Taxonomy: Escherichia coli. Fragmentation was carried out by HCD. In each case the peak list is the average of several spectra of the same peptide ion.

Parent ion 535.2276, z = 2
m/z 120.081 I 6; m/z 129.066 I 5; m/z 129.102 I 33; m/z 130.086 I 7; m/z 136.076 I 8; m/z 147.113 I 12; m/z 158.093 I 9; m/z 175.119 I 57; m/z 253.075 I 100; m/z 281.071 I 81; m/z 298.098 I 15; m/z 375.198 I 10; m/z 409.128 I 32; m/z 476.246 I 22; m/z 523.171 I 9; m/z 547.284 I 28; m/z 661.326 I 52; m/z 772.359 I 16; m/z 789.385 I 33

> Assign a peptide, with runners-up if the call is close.
  C[+39.9949]HQNATAER (0.99)

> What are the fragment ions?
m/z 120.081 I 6 [unknown]; m/z 129.066 I 5 [unknown]; m/z 129.102 I 33 [unknown]; m/z 130.086 I 7 [unknown]; m/z 136.076 I 8 [unknown]; m/z 147.113 I 12 [unknown]; m/z 158.093 I 9 [y1-17]; m/z 175.119 I 57 [y1]; m/z 253.075 I 100 [a2]; m/z 281.071 I 81 [b2]; m/z 298.098 I 15 [unknown]; m/z 375.198 I 10 [y3]; m/z 409.128 I 32 [b3]; m/z 476.246 I 22 [y4]; m/z 523.171 I 9 [b4]; m/z 547.284 I 28 [y5]; m/z 661.326 I 52 [y6]; m/z 772.359 I 16 [y7-17]; m/z 789.385 I 33 [y7]

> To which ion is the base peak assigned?
The peak at m/z 253.075 is assigned to a2, which represents the first 2 residues (CH), charge 1+, minus CO.

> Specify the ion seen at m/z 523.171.
The peak at m/z 523.171 is the ion b4, which here means the first 4 residues (CHQN), charge 1+.

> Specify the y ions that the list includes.
y1, y3, y4, y5, y6 and y7.

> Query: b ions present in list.
b2, b3 and b4.